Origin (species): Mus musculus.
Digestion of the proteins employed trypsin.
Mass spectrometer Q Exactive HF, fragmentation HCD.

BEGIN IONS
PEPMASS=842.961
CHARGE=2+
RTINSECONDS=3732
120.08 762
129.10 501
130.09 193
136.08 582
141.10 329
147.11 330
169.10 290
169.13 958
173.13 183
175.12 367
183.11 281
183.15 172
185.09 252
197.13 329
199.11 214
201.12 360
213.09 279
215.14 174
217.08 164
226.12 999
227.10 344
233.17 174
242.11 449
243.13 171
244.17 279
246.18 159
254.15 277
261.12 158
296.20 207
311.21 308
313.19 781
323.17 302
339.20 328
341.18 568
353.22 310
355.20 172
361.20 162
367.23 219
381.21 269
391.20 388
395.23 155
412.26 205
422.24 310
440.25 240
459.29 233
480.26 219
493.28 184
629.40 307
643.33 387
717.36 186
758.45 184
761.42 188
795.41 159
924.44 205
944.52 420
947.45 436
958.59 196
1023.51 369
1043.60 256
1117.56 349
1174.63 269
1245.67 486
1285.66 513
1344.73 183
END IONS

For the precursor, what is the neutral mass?
Neutral mass = 2 × (m/z − 1.00728) = 1683.907 Da.

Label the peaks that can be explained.
mz,ion
129.10,y1-18
130.09,y1-17
147.11,y1
242.11,b3
246.18,y2
254.15,internal GPV
296.20,internal PVV
313.19,a4
323.17,b4-18
341.18,b4
353.22,internal GPVV
367.23,internal PVVA
422.24,b5-18
440.25,b5
459.29,y4
493.28,b6-18
629.40,y6
758.45,y7
944.52,y8
1043.60,y9
1174.63,y10
1245.67,y11
1344.73,y12

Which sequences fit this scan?
SGPVVAMVWEGLNVVK (99%)

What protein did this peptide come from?
Nucleoside diphosphate kinase A (Nme1, P15532), residues 70 to 85; the same sequence is also encoded elsewhere (other genes: 3).

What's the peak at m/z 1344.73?
m/z 1344.73 is due to y12, that is, the last 12 residues (VAMVWEGLNVVK), charge 1+.

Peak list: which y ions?
y1, y2, y4, y6, y7, y8, y9, y10, y11 and y12.